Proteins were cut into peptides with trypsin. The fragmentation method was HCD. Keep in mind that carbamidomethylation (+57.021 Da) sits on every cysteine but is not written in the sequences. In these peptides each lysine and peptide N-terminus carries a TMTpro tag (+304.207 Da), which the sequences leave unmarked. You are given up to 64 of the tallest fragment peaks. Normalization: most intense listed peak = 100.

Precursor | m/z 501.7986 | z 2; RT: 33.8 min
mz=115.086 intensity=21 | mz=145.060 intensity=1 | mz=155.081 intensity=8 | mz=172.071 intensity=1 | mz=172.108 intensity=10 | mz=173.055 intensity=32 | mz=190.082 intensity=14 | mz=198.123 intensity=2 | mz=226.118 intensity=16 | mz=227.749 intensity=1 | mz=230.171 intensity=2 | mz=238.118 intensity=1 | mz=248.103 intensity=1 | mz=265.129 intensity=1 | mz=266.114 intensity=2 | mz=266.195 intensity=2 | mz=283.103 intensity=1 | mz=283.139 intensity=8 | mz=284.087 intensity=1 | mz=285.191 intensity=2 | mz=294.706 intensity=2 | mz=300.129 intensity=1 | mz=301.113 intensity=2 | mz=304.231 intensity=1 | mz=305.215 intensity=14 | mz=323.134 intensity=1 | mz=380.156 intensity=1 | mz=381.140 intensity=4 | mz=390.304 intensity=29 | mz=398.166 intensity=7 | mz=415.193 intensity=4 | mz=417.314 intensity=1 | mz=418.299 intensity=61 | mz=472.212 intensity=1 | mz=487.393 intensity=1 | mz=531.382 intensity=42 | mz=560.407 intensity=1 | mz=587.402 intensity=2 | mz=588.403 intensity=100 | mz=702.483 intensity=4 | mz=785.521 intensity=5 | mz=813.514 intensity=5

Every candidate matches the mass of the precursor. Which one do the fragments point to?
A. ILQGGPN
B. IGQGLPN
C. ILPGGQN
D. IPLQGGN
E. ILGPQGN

Selected: E, ILGPQGN.

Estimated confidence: fairly confident
Peak annotations:
mz,ion
588.403,b3
418.299,b1
531.382,b2
173.055,y2-NH3
390.304,a1
226.118,PQ internal
190.082,y2
305.215,tag ion
155.081,GP internal
283.139,GPQ internal
398.166,y4-NH3
813.514,b5
785.521,a5
415.193,y4
198.123,PQ-CO internal
301.113,y3-NH3
300.129,y3-H2O
172.071,y2-H2O
560.407,a3
472.212,y5